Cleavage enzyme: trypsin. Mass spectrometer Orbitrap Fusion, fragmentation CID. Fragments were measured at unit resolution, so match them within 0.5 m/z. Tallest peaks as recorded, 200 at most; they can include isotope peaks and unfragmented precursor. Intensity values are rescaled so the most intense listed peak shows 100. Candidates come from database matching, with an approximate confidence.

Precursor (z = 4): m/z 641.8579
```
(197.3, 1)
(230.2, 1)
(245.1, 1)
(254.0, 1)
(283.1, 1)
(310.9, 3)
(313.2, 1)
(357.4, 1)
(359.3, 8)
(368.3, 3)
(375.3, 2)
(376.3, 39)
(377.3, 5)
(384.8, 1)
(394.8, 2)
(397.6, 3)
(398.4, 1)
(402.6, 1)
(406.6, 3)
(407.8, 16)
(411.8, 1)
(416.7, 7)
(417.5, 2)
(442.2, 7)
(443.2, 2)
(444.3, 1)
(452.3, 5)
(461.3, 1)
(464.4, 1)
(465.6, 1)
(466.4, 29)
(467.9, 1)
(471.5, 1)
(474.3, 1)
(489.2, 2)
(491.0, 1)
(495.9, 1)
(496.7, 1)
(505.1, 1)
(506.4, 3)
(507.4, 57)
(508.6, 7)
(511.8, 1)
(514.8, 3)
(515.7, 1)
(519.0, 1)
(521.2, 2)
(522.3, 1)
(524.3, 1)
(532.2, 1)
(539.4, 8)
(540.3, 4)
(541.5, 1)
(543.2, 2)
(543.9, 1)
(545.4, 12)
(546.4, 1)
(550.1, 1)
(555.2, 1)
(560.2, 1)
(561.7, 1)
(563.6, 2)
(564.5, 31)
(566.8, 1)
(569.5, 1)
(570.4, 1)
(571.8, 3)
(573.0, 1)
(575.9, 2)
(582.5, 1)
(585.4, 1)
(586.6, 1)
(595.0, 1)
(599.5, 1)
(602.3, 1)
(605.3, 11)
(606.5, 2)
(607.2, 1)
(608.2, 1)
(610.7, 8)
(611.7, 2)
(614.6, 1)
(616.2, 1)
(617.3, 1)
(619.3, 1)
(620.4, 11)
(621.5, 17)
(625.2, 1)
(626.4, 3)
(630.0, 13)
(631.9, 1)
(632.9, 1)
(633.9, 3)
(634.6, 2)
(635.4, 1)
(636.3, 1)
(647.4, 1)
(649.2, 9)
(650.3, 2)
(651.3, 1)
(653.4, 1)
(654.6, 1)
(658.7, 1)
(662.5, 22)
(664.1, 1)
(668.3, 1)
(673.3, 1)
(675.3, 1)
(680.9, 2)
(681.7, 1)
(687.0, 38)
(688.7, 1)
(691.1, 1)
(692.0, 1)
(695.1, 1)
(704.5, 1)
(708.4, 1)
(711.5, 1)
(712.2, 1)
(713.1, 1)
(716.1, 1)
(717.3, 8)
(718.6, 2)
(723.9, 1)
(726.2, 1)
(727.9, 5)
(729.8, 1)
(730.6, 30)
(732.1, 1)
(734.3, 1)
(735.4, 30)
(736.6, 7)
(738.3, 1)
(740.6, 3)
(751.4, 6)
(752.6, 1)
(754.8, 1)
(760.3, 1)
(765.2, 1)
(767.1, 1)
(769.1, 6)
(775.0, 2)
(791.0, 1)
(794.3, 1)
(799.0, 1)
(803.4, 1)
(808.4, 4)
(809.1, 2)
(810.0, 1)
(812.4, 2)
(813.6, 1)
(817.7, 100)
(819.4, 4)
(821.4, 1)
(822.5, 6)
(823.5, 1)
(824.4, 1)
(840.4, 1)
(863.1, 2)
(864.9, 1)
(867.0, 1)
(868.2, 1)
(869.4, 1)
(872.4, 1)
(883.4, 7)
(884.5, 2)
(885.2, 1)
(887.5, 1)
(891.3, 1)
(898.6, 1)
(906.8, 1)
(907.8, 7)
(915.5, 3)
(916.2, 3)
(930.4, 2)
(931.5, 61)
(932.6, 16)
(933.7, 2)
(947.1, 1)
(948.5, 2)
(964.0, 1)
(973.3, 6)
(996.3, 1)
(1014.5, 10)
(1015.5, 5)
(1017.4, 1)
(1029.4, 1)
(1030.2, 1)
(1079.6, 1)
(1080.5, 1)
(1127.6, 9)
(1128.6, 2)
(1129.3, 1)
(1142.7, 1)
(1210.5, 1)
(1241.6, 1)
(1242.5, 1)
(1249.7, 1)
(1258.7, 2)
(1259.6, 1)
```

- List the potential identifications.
  (tmt)-AGYITPVPGGVGPM(ox)TVAMLMK(tmt) (0.99)

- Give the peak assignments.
  y1-NH3 (359.3); y1 (376.3); y1 M+1 (377.3); b7 2+ (466.4); y2 (507.4); b10 2+ (571.8); y3 (620.4); b11 2+ (621.5); y9 2+ (633.9); y10 2+ (662.5); b5-H2O (717.3); b5 (735.4); y12 2+ (740.6); y4 (751.4); y13 2+ (769.1); y14-H2O 2+ (808.4); y14 2+ (817.7); y16 2+ (915.5); b7 (931.5); b7 M+1 (932.6)

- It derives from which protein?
  Bifunctional methylenetetrahydrofolate dehydrogenase/cyclohydrolase, mitochondrial (MTHFD2, P13995), residues 302 to 322.

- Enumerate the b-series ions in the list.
  b5, b7, b10 and b11.

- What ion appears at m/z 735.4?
  Ion: b5. m/z: 735.4. Corresponds to the first 5 residues (AGYIT), charge 1+.

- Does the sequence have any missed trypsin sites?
  It has none.